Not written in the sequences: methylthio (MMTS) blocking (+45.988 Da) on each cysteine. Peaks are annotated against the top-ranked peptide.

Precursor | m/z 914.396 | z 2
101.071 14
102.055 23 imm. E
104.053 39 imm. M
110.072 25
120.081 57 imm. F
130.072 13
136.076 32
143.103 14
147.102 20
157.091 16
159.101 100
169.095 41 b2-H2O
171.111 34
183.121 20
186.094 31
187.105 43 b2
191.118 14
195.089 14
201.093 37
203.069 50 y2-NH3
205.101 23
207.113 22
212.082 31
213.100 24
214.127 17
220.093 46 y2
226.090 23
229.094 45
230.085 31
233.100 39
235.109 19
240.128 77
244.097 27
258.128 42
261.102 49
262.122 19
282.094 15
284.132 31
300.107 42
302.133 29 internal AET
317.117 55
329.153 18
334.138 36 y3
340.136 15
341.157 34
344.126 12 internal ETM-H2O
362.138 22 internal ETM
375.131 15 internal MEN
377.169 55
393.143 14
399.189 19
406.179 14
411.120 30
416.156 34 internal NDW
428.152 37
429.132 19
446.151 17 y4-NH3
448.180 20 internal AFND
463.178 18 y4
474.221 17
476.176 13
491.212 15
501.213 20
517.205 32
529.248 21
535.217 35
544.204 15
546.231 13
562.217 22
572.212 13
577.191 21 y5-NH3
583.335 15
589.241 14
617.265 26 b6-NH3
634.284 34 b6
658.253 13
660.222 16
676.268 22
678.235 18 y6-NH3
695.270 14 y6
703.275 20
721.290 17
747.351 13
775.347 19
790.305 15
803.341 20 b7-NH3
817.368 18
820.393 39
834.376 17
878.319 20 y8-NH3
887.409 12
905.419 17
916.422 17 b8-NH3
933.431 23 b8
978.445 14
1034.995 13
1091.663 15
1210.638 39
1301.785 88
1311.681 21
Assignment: VSAFNDWIAETMENNS (0.90)
Modifications: none | Molecular formula: C78H114N20O29S | Theoretical neutral mass: 1826.7781 Da | Bond coverage: 7 of 15 | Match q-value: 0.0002 | Organism: Gallus gallus | Measured neutral mass: 1826.777 Da

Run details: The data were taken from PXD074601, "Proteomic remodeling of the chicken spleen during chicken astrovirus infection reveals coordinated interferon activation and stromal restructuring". Organism(s): Gallus gallus. The sample: strain: specific-pathogen-free White Leghorn; material: spleen; time: 4 days post-infection. Enzymatic digestion was performed using trypsin. Instrument = Q Exactive.